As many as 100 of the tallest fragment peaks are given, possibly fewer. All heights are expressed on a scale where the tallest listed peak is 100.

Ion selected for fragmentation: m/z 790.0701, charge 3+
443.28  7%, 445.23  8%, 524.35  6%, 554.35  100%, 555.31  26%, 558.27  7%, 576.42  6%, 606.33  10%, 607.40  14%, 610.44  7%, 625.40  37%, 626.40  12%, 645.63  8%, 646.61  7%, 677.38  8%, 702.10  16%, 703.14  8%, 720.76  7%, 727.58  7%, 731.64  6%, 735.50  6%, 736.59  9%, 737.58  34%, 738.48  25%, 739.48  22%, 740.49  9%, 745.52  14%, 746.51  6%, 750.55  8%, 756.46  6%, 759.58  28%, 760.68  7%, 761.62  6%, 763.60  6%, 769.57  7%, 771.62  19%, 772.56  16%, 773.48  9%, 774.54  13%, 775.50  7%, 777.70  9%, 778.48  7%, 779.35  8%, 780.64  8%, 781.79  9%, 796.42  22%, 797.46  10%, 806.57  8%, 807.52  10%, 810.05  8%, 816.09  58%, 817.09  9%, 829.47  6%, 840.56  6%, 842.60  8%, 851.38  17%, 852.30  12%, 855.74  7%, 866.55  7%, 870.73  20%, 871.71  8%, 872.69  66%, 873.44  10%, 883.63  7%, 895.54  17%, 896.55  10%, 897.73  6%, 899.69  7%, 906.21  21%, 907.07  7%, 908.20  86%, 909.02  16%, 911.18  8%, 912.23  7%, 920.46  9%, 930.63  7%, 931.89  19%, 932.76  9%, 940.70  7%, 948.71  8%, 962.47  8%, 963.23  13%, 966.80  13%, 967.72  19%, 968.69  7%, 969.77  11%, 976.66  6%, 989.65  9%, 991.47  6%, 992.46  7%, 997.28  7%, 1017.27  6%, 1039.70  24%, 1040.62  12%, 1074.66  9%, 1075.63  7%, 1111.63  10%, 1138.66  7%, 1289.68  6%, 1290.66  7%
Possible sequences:
1. (ac)-ITDAYAENADIANLLLAPYFK [0.80]
2. something unlisted [0.20]
Observed mass: 2367.188 Da
Assigned peaks: {"y_4": 554.35, "y_5": 625.40, "y_7": 851.38, "b_4": 443.28, "b_5": 606.33, "b_6": 677.38, "b_8": 920.46, "b_9": 991.47, "b_12": 1290.66, "b_14(2+)": 759.58, "b_15(2+)": 816.09, "b_16(2+)": 872.69, "b_17(2+)": 908.20, "b_20(2+)": 1111.63, "y_5-H2O": 607.40, "y_4 iso1": 555.31, "y_5 iso1": 626.40}

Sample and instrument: The proteins were cleaved with trypsin. The peptides were measured on LTQ Orbitrap Velos. Low-resolution MS/MS; allow 0.5 m/z on fragment masses.